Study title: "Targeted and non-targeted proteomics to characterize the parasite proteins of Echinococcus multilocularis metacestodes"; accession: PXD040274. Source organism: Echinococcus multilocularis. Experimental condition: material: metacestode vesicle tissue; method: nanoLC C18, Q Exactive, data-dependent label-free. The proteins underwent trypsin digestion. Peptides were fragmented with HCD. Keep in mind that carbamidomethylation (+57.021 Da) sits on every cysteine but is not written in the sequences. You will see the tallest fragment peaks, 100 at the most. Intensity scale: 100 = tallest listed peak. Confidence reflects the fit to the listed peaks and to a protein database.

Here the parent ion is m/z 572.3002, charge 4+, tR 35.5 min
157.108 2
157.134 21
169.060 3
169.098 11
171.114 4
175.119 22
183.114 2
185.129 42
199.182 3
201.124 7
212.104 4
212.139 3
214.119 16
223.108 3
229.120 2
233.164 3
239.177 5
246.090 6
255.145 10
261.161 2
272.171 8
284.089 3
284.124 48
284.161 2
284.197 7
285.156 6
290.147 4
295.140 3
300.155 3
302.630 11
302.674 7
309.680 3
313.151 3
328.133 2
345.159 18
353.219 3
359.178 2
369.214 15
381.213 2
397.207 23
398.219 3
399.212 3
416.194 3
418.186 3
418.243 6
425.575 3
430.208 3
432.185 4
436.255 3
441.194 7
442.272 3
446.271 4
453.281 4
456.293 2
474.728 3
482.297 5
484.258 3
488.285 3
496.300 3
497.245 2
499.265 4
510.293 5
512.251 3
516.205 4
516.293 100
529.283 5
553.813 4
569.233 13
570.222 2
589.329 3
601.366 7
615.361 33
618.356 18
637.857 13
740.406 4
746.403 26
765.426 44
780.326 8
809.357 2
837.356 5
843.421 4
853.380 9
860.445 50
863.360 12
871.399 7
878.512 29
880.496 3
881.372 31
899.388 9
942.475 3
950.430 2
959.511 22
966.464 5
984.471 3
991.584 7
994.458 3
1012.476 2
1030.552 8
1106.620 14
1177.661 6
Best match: EGDERPNTIPADIIFTVKDR
Reliability: 99%
Modified residues: none | Elemental formula: C99H160N28O34 | Theoretical neutral mass: 2285.1652 Da | Error: +2.8 ppm | Intensity explained: 37% | Organism: Echinococcus multilocularis | Neutral mass: 2285.172 Da | Order not shown by the fragments: E1-T8, T16-V17
Fragment ions:
284.124	int(PAD)
765.426	y(6)+
881.372	b(8)-H2O+
878.512	y(7)+
397.207	int(IPAD)
175.119	y(1)+
618.356	y(5)+
1106.620	y(9)+
637.857	y(11)++
569.233	b(5)-H2O+
899.388	b(8)+
780.326	b(7)-H2O+
441.194	b(8)-H2O++
991.584	y(8)+
418.243	y(3)+
1177.661	y(10)+
510.293	int(PADII)
290.147	y(2)+
553.813	y(9)++
313.151	int(PNT)
284.089	b(3)-H2O+
589.329	y(10)++
984.471	a(9)+
496.300	y(8)++
300.155	int(ADI)
295.140	int(PNT-H2O)
994.458	b(9)-H2O+
425.575	y(11)+++
169.060	b(2)-H2O+
309.680	y(5)++
1012.476	b(9)+
570.222	b(5)-NH3+
157.108	y(1)-H2O+
497.245	int(ERPN)